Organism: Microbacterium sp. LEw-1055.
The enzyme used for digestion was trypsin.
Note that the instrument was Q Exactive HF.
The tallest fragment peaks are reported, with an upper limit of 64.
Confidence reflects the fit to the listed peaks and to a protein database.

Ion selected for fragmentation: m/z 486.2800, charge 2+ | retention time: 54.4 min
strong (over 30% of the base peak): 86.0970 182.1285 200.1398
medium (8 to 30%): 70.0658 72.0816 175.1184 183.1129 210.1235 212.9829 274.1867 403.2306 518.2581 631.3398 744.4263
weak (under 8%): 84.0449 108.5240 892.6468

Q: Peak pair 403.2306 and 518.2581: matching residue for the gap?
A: Here the gap is 115.0275, a match for aspartate (D) with its residue mass of 115.0269.

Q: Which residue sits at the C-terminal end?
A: Arginine (R)

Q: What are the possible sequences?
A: QVILDEVR [very strong]

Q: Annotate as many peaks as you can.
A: V immonium = 72.08, E-18 immonium = 84.04, L/I immonium = 86.10, y1 = 175.12, a2 = 200.14, b2-18 = 210.12, y2 = 274.19, y3 = 403.23, y4 = 518.26, y5 = 631.34, y6 = 744.43